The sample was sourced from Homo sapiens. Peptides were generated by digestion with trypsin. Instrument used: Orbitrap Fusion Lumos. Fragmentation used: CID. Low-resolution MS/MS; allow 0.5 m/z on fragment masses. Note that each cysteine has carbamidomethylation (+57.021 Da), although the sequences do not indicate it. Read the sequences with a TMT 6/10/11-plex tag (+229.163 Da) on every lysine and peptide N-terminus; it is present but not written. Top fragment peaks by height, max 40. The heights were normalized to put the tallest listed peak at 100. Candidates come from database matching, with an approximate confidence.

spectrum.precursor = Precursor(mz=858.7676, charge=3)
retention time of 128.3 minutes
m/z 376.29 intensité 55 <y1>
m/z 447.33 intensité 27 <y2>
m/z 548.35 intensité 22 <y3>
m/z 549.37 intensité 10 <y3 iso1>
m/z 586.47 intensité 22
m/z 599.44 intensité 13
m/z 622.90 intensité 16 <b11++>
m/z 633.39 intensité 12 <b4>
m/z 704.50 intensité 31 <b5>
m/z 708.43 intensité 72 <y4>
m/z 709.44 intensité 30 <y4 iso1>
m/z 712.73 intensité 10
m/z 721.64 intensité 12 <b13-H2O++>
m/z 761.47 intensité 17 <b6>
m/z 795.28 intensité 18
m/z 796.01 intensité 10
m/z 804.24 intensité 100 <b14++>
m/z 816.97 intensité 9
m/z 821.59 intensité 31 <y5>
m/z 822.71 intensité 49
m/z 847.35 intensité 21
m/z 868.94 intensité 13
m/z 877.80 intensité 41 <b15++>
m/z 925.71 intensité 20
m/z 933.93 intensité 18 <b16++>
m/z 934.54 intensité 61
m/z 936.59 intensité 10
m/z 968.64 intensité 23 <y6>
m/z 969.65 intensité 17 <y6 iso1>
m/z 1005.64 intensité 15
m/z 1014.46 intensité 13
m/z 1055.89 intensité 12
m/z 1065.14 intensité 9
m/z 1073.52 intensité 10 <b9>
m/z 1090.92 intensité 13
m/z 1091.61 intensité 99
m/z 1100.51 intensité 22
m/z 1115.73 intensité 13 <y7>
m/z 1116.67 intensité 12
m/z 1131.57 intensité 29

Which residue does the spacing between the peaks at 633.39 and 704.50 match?
Peak-to-peak difference 71.11; matches alanine (A), residue mass 71.04.

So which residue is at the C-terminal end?
K, lysine.

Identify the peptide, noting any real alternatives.
SMANAGPNTNGSQFFICTAK - very strong

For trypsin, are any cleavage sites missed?
None present.